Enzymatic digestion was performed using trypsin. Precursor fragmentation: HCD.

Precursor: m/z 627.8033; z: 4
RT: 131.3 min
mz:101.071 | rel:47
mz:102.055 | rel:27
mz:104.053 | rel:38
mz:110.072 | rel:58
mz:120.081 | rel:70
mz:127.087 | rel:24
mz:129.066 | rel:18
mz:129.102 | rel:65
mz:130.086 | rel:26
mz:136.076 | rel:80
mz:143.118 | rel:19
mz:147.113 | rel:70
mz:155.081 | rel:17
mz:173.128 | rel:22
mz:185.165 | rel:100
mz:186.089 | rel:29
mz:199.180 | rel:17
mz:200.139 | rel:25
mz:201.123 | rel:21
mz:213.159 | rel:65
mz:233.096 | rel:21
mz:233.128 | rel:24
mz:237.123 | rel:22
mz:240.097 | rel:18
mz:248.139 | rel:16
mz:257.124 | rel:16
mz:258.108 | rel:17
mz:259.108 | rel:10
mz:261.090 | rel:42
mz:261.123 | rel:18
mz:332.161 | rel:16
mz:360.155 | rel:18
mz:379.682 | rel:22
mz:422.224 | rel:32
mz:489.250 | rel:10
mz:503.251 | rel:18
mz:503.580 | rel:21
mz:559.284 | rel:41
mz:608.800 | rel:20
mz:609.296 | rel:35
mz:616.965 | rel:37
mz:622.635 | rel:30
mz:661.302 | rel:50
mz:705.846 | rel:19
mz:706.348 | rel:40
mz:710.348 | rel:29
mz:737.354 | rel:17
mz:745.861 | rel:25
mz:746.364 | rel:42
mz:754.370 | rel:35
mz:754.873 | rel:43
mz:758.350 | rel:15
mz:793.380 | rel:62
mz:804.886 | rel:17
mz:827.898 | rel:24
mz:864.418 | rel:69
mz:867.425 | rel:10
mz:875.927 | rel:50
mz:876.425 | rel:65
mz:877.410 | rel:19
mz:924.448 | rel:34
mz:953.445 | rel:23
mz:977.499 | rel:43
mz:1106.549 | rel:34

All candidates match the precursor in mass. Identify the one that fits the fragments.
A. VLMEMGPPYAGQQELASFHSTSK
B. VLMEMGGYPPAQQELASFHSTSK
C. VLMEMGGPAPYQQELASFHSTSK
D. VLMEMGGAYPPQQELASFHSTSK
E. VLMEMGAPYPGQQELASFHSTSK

The answer is A. Matched fragment ions of the b and y series: 16 for A, 12 for B, 12 for C, 12 for D and 13 for E.

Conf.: 0.99
Labelled peaks: 101.071 -> Imm-Q, 102.055 -> Imm-E, 104.053 -> Imm-M, 110.072 -> Imm-H, 120.081 -> Imm-F, 127.087 -> internal GP-CO, 129.066 -> internal AG, 129.102 -> y1-H2O, 130.086 -> y1-NH3, 136.076 -> Imm-Y, 147.113 -> y1, 155.081 -> internal GP, 185.165 -> a2, 186.089 -> internal GQ, 213.159 -> b2, 233.096 -> internal ME-CO, 233.128 -> internal PY-CO, 240.097 -> internal QE-H2O, 257.124 -> internal QQ, 258.108 -> internal QE, 261.090 -> internal ME, 261.123 -> internal PY, 332.161 -> internal PYA, 422.224 -> y4, 489.250 -> y9^2, 559.284 -> y5, 608.800 -> y11-H2O^2, 609.296 -> y11-NH3^2, 661.302 -> b6, 706.348 -> y6, 710.348 -> y13^2, 737.354 -> y14-NH3^2, 745.861 -> y14^2, 746.364 -> y14^2+i, 758.350 -> b7, 793.380 -> y7, 864.418 -> y8, 867.425 -> y16-NH3^2, 875.927 -> y16^2, 876.425 -> y16^2+i, 924.448 -> y17^2, 977.499 -> y9, 1106.549 -> y10